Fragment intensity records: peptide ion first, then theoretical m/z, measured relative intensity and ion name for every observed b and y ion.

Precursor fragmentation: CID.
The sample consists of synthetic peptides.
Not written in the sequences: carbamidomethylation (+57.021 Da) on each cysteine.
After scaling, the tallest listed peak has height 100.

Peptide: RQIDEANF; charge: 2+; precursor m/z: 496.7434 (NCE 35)
166.086 [35.01] "y1" / 280.129 [29.00] "y2" / 285.167 [4.00] "b2" / 321.664 [2.00] "b5++" / 351.166 [11.00] "y3"
357.182 [16.00] "b6++" / 398.251 [18.99] "b3" / 414.204 [28.00] "b7++" / 480.209 [24.00] "y4" / 513.278 [12.00] "b4"
595.236 [9.00] "y5" / 642.321 [36.01] "b5" / 708.320 [2.00] "y6" / 713.358 [54.00] "b6" / 827.401 [100.00] "b7"

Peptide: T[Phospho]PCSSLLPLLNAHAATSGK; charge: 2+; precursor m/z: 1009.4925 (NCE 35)
392.214 [4.00] "y4" / 428.717 [2.00] "y9++" / 439.105 [4.00] "b3" / 463.251 [4.00] "y5" / 485.259 [6.00] "y10++"
526.137 [3.00] "b4" / 534.288 [7.00] "y6" / 590.328 [2.00] "y12++" / 613.169 [2.00] "b5" / 646.870 [3.00] "y13++"
671.347 [8.00] "y7" / 703.412 [3.00] "y14++" / 726.253 [3.00] "b6" / 742.384 [12.00] "y8" / 746.928 [3.00] "y15++"
778.371 [3.00] "b14++" / 790.444 [23.00] "y16++" / 813.889 [4.00] "b15++" / 839.337 [12.00] "b7" / 856.427 [14.00] "y9"
864.413 [2.00] "b16++" / 870.459 [46.00] "y17++" / 907.929 [6.00] "b17++" / 918.985 [100.00] "y18++" / 936.390 [9.00] "b8"
969.511 [16.00] "y10" / 1049.474 [1.00] "b9" / 1082.595 [3.00] "y11" / 1162.558 [9.00] "b10" / 1179.648 [95.02] "y12"
1276.601 [3.00] "b11" / 1292.732 [23.00] "y13" / 1347.638 [2.00] "b12" / 1405.816 [7.00] "y14" / 1484.697 [2.00] "b13"
1492.848 [2.00] "y15" / 1555.734 [2.00] "b14" / 1579.880 [17.00] "y16" / 1626.771 [4.00] "b15"

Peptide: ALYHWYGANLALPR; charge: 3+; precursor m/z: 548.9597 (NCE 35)
175.119 [4.00] "y1" / 185.128 [5.00] "b2" / 228.650 [3.00] "y4++" / 243.129 [2.00] "b4++" / 272.172 [14.00] "y2"
285.192 [4.00] "y5++" / 342.214 [9.00] "y6++" / 385.256 [56.98] "y3" / 406.243 [2.00] "y8++" / 417.700 [4.00] "b6++"
446.211 [2.00] "b7++" / 456.293 [100.00] "y4" / 481.730 [7.00] "b8++" / 485.251 [2.00] "b4" / 487.775 [4.00] "y9++"
538.751 [29.00] "b9++" / 569.377 [13.00] "y5" / 580.814 [20.00] "y10++" / 595.293 [50.00] "b10++" / 630.812 [38.99] "b11++"
649.344 [2.00] "y11++" / 671.330 [2.00] "b5" / 683.420 [7.00] "y6" / 687.354 [11.00] "b12++" / 730.875 [9.00] "y12++"
735.880 [2.00] "b13++" / 754.457 [1.00] "y7" / 787.417 [1.00] "y13++" / 811.478 [1.00] "y8" / 834.393 [2.00] "b6"
891.415 [2.00] "b7" / 962.452 [7.00] "b8" / 1076.495 [10.00] "b9"

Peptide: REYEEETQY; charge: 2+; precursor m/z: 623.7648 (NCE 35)
182.081 [8.16] "y1" / 286.151 [3.06] "b2" / 310.140 [16.32] "y2" / 411.187 [17.35] "y3" / 418.675 [5.10] "b6++"
449.214 [6.12] "b3" / 469.199 [70.41] "b7++" / 533.228 [69.38] "b8++" / 540.230 [9.19] "y4" / 578.257 [23.47] "b4"
669.273 [7.14] "y5" / 707.299 [34.69] "b5" / 798.315 [3.06] "y6" / 836.342 [100.00] "b6" / 937.390 [59.18] "b7"
961.379 [2.04] "y7" / 1065.448 [71.44] "b8"

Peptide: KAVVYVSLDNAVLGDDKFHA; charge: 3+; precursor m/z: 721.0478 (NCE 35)
227.114 [5.00] "y2" / 281.173 [6.00] "b5++" / 299.208 [8.00] "b3" / 309.156 [3.00] "y5++" / 366.669 [2.00] "y6++"
374.182 [6.00] "y3" / 395.180 [9.00] "y7++" / 398.276 [18.01] "b4" / 430.766 [3.00] "b8++" / 451.722 [23.00] "y8++"
501.256 [14.00] "y9++" / 502.277 [16.00] "y4" / 536.775 [10.00] "y10++" / 545.301 [22.00] "b10++" / 561.340 [16.00] "b5"
580.819 [64.01] "b11++" / 593.796 [17.00] "y11++" / 617.304 [18.99] "y5" / 630.353 [15.00] "b12++" / 651.310 [9.00] "y12++"
660.408 [27.00] "b6" / 686.895 [21.00] "b13++" / 707.852 [17.00] "y13++" / 715.406 [2.00] "b14++" / 732.331 [10.00] "y6"
747.440 [8.00] "b7" / 751.368 [30.00] "y14++" / 789.353 [95.02] "y7" / 800.902 [35.01] "y15++" / 830.433 [6.00] "b16++"
860.524 [11.00] "b8" / 882.434 [83.01] "y16++" / 894.481 [3.00] "b17++" / 902.437 [89.99] "y8" / 931.968 [62.99] "y17++"
968.015 [38.99] "b18++" / 975.551 [12.00] "b9" / 981.502 [58.98] "y18++" / 1001.505 [22.00] "y9" / 1017.021 [100.00] "y19++"
1036.544 [3.00] "b19++" / 1072.542 [4.00] "y10" / 1089.594 [7.00] "b10" / 1160.631 [32.01] "b11" / 1186.585 [5.00] "y11"
1259.699 [17.00] "b12" / 1301.612 [3.00] "y12" / 1372.783 [4.00] "b13"

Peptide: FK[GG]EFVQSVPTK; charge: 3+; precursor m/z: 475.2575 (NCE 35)
248.160 [1.00] "y2" / 266.160 [2.00] "y5++" / 330.190 [42.99] "y6++" / 333.666 [2.00] "b4++" / 345.213 [43.99] "y3"
379.724 [6.00] "y7++" / 383.200 [58.98] "b5++" / 390.214 [5.00] "b2" / 444.282 [22.00] "y4" / 447.229 [66.02] "b6++"
453.258 [3.00] "y8++" / 490.745 [11.00] "b7++" / 517.779 [7.00] "y9++" / 519.256 [4.00] "b3" / 531.314 [100.00] "y5"
540.280 [12.00] "b8++" / 588.806 [4.00] "b9++" / 639.330 [4.00] "b10++" / 659.372 [72.02] "y6" / 666.325 [21.00] "b4"
765.393 [35.01] "b5" / 893.452 [2.00] "b6"

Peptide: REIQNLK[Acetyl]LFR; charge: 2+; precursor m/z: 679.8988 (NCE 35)
286.151 [12.00] "b2" / 321.172 [2.00] "b5++" / 322.187 [48.00] "y2" / 377.714 [1.00] "b6++" / 399.235 [9.00] "b3"
416.756 [6.00] "y6++" / 435.271 [16.00] "y3" / 462.767 [8.00] "b7++" / 480.785 [2.00] "y7++" / 519.309 [5.00] "b8++"
527.294 [22.00] "b4" / 537.327 [2.00] "y8++" / 592.843 [3.00] "b9++" / 601.848 [3.00] "y9++" / 605.377 [23.00] "y4"
641.337 [24.00] "b5" / 718.461 [17.00] "y5" / 754.421 [43.99] "b6" / 832.504 [30.00] "y6" / 924.526 [98.00] "b7"
960.562 [29.00] "y7" / 1037.610 [100.00] "b8" / 1073.647 [68.02] "y8" / 1184.679 [93.99] "b9" / 1202.689 [79.00] "y9"

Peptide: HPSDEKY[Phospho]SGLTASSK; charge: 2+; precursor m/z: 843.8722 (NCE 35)
235.119 [7.00] "b2" / 321.177 [4.00] "y3" / 322.151 [2.00] "b3" / 392.214 [4.00] "y4" / 437.178 [5.00] "b4"
493.262 [7.00] "y5" / 497.218 [2.00] "y9++" / 541.203 [2.00] "b9++" / 561.266 [6.00] "y10++" / 566.221 [2.00] "b5"
606.346 [3.00] "y6" / 625.787 [5.00] "y11++" / 663.367 [9.00] "y7" / 683.787 [3.00] "b12++" / 726.816 [74.02] "y13++"
727.303 [5.00] "b13++" / 750.399 [7.00] "y8" / 770.819 [21.00] "b14++" / 775.343 [99.02] "y14++" / 937.345 [5.00] "b7"
993.429 [7.00] "y9" / 1024.377 [2.00] "b8" / 1121.524 [6.00] "y10" / 1194.483 [3.00] "b10" / 1250.566 [13.00] "y11"
1365.593 [21.00] "y12" / 1366.568 [11.00] "b12" / 1452.625 [100.00] "y13" / 1453.599 [42.99] "b13"

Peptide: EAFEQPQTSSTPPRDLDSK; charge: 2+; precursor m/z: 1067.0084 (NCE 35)
348.155 [3.00] "b3" / 349.172 [3.00] "y3" / 462.256 [8.00] "y4" / 477.198 [4.00] "b4" / 514.772 [5.00] "y9++"
577.283 [6.00] "y5" / 601.804 [3.00] "y11++" / 605.257 [8.00] "b5" / 702.309 [4.00] "b6" / 733.384 [4.00] "y6"
764.884 [26.00] "y14++" / 778.871 [3.00] "b14++" / 828.913 [12.00] "y15++" / 830.368 [10.00] "b7" / 836.384 [3.00] "b15++"
892.926 [2.00] "b16++" / 893.434 [12.00] "y16++" / 927.489 [91.99] "y8" / 931.416 [5.00] "b8" / 950.440 [9.00] "b17++"
966.969 [12.00] "y17++" / 993.956 [5.00] "b18++" / 1002.487 [46.00] "y18++" / 1018.448 [11.00] "b9" / 1028.537 [16.00] "y9"
1105.480 [2.00] "b10" / 1115.569 [20.00] "y10" / 1202.601 [21.00] "y11" / 1206.527 [8.00] "b11" / 1303.580 [21.00] "b12"
1400.633 [6.00] "b13" / 1431.707 [4.00] "y13" / 1528.760 [100.00] "y14" / 1556.734 [3.00] "b14" / 1656.819 [3.00] "y15"
1671.761 [11.00] "b15" / 1784.845 [3.00] "b16" / 1785.861 [2.00] "y16" / 1899.872 [45.00] "b17"

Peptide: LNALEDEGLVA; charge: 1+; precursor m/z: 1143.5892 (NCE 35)
656.325 [2.00] "b6" / 732.341 [1.00] "y7" / 785.368 [3.00] "b7" / 842.389 [7.00] "b8" / 955.473 [43.99] "b9"
1054.542 [100.00] "b10"

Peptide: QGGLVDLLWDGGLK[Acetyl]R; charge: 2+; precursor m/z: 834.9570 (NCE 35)
243.109 [2.00] "b3" / 345.224 [10.00] "y2" / 356.193 [4.00] "b4" / 437.233 [2.00] "y7++" / 455.261 [4.00] "b5"
458.309 [5.00] "y3" / 515.330 [10.00] "y4" / 570.288 [6.00] "b6" / 572.352 [48.00] "y5" / 657.364 [3.00] "y11++"
683.372 [7.00] "b7" / 687.378 [56.01] "y6" / 713.906 [2.00] "y12++" / 742.417 [3.00] "y13++" / 770.928 [4.00] "y14++"
796.456 [22.00] "b8" / 873.458 [100.00] "y7" / 982.536 [9.00] "b9" / 986.542 [43.99] "y8" / 1097.563 [18.01] "b10"
1099.626 [21.00] "y9" / 1154.584 [2.00] "b11" / 1211.605 [2.00] "b12" / 1214.653 [39.99] "y10" / 1313.721 [11.00] "y11"
1324.690 [5.00] "b13" / 1426.805 [4.00] "y12" / 1494.795 [7.00] "b14"

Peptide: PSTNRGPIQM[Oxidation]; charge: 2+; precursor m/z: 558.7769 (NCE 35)
166.053 [9.61] "y1" / 185.092 [5.77] "b2" / 294.112 [28.86] "y2" / 400.183 [3.85] "b4" / 407.196 [5.77] "y3"
412.225 [7.69] "b8++" / 466.735 [9.61] "y8++" / 476.254 [92.29] "b9++" / 504.249 [19.23] "y4" / 510.251 [9.61] "y9++"
613.305 [23.07] "b6" / 710.358 [3.85] "b7" / 717.371 [7.69] "y6" / 823.442 [100.00] "b8" / 831.414 [11.54] "y7"
932.462 [25.00] "y8" / 951.501 [44.24] "b9" / 1019.494 [13.46] "y9"